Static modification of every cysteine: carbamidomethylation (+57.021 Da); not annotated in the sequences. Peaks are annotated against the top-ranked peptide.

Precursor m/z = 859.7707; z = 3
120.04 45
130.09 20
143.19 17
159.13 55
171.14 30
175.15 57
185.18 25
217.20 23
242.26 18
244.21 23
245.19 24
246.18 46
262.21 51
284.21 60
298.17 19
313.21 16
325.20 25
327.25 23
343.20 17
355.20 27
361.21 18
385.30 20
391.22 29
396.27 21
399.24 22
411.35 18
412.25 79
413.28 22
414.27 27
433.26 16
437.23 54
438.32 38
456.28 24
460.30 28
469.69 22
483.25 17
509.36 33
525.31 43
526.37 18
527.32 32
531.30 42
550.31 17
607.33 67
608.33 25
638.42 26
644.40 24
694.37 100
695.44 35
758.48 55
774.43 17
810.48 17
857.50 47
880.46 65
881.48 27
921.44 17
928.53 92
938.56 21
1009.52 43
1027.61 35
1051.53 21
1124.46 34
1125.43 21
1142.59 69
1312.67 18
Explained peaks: 175.15: y1, 437.23: y3, 550.31: y4, 607.33: y5, 694.37: y6, 880.46: y7, 1009.52: y8, 1124.46: y9, 1312.67: y11, 171.14: b2, 284.21: b3, 355.20: b4, 456.28: b5, 527.32: b6, 810.48: b8, 938.56: b9, 1051.53: b10, 509.36: b6-H2O, 921.44: b9-NH3, 327.25: a4, 120.04: immonium F, 159.13: immonium W, 608.33: y5+i, 695.44: y6+i, 881.48: y7+i, 1125.43: y9+i
Peptide: LGLATAPWQLLTSTDEWSGIFDR (confidence 99%)
Monoisotopic mass: 2576.2911 Da; Precursor error: -0.3 ppm; Explained intensity: 45%; Cleavages seen: 17 of 22; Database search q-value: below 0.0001

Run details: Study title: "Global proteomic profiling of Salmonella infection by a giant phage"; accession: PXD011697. The sample: organism: Salmonella enterica serovar Typhimurium; material: cells; medium: M9CA medium with glucose. Proteins were subjected to digestion with trypsin. The data come from Orbitrap Fusion Lumos. MS2 resolution: low (0.5 m/z tolerance).